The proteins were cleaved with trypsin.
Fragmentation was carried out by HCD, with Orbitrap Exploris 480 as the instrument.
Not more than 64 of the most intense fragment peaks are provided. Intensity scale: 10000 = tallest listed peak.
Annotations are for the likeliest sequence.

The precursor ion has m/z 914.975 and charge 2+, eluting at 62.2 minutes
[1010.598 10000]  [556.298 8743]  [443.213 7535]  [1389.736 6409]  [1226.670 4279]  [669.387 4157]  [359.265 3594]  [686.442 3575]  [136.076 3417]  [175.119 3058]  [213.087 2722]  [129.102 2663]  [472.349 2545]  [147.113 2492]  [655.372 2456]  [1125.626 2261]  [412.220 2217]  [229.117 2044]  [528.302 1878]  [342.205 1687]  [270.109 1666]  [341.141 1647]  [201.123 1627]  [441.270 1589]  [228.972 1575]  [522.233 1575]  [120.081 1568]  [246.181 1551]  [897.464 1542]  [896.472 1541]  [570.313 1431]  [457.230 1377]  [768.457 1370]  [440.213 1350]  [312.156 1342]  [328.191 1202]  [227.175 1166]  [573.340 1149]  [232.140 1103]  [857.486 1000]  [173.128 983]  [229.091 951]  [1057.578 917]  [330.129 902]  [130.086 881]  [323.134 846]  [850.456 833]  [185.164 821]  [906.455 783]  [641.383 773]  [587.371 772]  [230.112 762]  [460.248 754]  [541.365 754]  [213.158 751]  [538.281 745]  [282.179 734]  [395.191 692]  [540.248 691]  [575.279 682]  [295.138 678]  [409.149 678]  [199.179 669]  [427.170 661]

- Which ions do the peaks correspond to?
  136.076: immonium Y
175.119: y1
185.164: int IV-CO
199.179: int LI-CO
201.123: int VE-CO
213.087: int PD
213.158: int IV
227.175: int LI
229.117: int VE
232.140: y2
270.109: int GPD
312.156: int PDV
323.134: b4-H2O
342.205: int IVE
412.220: a5
440.213: b5
460.248: y4
573.340: y5
669.387: y6-NH3
906.455: precursor-NH3 2+
1010.598: y9
1125.626: y10
1226.670: y11
1389.736: y12

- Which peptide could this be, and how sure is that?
  AGPDVYTDPNLIIVEGR (prob. 99%)

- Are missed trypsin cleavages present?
  None.

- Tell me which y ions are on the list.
  y1, y2, y4, y5, y9, y10, y11 and y12.

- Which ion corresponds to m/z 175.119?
  Ion: y1. m/z: 175.119. Corresponds to the last residue (R), charge 1+.